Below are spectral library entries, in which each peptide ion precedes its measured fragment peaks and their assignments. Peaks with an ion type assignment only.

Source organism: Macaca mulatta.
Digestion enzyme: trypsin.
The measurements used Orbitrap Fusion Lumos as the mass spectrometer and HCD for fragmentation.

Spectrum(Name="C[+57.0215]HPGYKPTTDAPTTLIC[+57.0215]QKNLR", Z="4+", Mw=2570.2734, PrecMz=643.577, peaks={1343.732: (22.9, "y11"), 1145.645: (11.6, "y9"), 1044.599: (10.3, "y8"), 931.505: (38.7, "y7"), 914.986: (32.4, "y16^2+"), 914.476: (5.7, "y7-17"), 866.459: (10.1, "y15^2+"), 818.433: (64.1, "y6"), 816.433: (13.2, "y14^2+ isotope"), 815.936: (8.6, "y14^2+"), 765.420: (6.4, "y13^2+"), 764.357: (6.9, "b14^2+"), 758.738: (42.3, "y20^3+"), 755.343: (10.8, "b14-18^2+"), 707.898: (13.5, "y12^2+"), 672.378: (30.0, "y11^2+"), 658.398: (14.9, "y5"), 639.828: (8.2, "p-17^4+ 2nd isotope"), 639.574: (6.3, "p-17^4+ isotope"), 639.324: (5.7, "p-17^4+"), 573.330: (6.7, "y9^2+"), 530.345: (9.9, "y4"), 486.221: (5.2, "int. PTTDA"), 466.263: (6.2, "y7^2+"), 446.240: (21.2, "int. PGYK"), 409.720: (8.7, "y6^2+"), 402.249: (8.3, "y3"), 318.145: (20.9, "int. PGY"), 298.097: (100.0, "b2"), 292.165: (7.8, "int. YK"), 288.203: (5.2, "y2"), 270.102: (17.4, "a2"), 175.119: (11.5, "y1")})
Match probability: 99%

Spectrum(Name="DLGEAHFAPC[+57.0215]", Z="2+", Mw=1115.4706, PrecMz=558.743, peaks={888.368: (26.1, "y8"), 841.384: (37.3, "b8"), 823.372: (3.7, "b8-18"), 813.387: (8.4, "a8"), 770.347: (20.2, "b7"), 742.352: (6.3, "a7"), 702.304: (3.9, "y6"), 631.271: (3.0, "y5"), 623.280: (11.4, "b6"), 427.210: (5.9, "int. AHFA"), 395.168: (7.2, "int. GEAH"), 356.172: (6.4, "int. AHF"), 347.139: (3.6, "y3"), 285.135: (3.4, "int. HF"), 276.102: (100.0, "y2"), 229.119: (14.3, "b2"), 201.124: (87.9, "a2"), 187.071: (2.1, "int. GE"), 179.049: (23.2, "y1"), 159.077: (1.6, "int. GE-28"), 133.043: (3.3, "imm C(cam)"), 120.081: (5.1, "imm F"), 110.071: (4.4, "imm H")})
Match probability: 99%

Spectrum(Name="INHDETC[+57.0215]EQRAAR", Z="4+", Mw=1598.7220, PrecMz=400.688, peaks={713.372: (9.4, "y6-17"), 618.278: (100.0, "y10^2+"), 609.270: (32.2, "b5"), 584.330: (20.4, "y5-17"), 560.764: (48.8, "y9^2+"), 551.758: (38.8, "y9-18^2+"), 487.730: (10.8, "y8-17^2+"), 480.221: (14.4, "b4"), 463.197: (9.3, "b4-17"), 458.207: (57.8, "y11^3+"), 456.271: (17.1, "y4-17"), 452.201: (14.4, "b11^3+"), 445.718: (82.0, "y7^2+"), 437.205: (17.7, "y7-17^2+"), 367.138: (17.3, "int. NHD"), 365.703: (33.4, "y6^2+"), 356.698: (8.9, "y6-18^2+"), 317.194: (15.2, "y3"), 301.181: (74.0, "y5^2+"), 292.667: (10.6, "y5-17^2+"), 253.093: (19.1, "int. HD"), 252.109: (59.0, "int. NH"), 246.157: (8.4, "y2"), 224.115: (13.0, "int. NH-28"), 175.119: (65.7, "y1"), 133.043: (15.0, "imm C(cam)")})
Match probability: 99%

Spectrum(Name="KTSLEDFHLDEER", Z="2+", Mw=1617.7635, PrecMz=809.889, peaks={1490.659: (67.7, "y12"), 1389.625: (80.0, "y11"), 1302.593: (48.1, "y10"), 1189.511: (100.0, "y9"), 1060.468: (73.5, "y8"), 945.437: (95.0, "y7"), 801.367: (37.2, "p-17^2+"), 800.878: (47.9, "p-18^2+"), 798.376: (58.3, "y6"), 745.838: (53.0, "y12^2+"), 695.323: (63.0, "y11^2+"), 674.347: (39.5, "b6"), 661.315: (49.6, "y5"), 548.229: (34.1, "y4"), 433.205: (38.4, "y3"), 304.162: (65.6, "y2"), 175.119: (81.8, "y1")})
Match probability: 99%